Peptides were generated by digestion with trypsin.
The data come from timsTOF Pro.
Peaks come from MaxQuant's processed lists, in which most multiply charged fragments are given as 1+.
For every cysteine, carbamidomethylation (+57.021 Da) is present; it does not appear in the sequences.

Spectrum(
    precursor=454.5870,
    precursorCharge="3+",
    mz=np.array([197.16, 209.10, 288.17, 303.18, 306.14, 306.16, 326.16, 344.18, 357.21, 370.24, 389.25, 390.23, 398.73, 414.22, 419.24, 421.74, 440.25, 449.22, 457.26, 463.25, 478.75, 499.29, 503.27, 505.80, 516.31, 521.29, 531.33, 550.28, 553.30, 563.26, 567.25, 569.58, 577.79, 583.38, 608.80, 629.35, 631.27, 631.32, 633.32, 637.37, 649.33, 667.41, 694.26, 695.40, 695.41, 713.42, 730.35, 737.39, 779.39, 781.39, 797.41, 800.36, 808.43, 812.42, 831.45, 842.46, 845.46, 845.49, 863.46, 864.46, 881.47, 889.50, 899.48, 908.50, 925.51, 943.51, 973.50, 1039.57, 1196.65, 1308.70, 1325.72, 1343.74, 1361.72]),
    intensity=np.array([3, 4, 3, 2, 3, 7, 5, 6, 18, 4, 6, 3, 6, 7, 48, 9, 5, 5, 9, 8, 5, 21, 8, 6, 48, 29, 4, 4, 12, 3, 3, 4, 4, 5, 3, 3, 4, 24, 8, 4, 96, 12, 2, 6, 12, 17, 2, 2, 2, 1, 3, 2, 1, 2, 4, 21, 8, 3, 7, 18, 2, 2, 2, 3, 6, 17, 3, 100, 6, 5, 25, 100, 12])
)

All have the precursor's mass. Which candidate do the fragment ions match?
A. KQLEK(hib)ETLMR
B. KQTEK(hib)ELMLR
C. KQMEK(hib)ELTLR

Answer: A (KQLEK(hib)ETLMR). Count the b and y ions that match: 10 for A, 3 for B and 3 for C.

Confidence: 0.90
Peak identities: 306.16 is y2 +MR, 419.24 is y3 +L, 649.33 is y5 +ET, 863.46 is y6 +K(hib), 553.30 is y8++ +LE, 499.29 is b4, 713.42 is b5 +K(hib), 357.21 is b5++, 842.46 is b6 +E, 943.51 is b7 +T, 503.27 is y4-NH3, 631.32 is y5-H2O, 845.46 is y6-H2O, 695.41 is b5-H2O, 925.51 is b7-H2O, 463.25 is b7-H2O++, 1039.57 is b8-NH3, 344.18 is internal EK(hib), 457.26 is internal LEK(hib)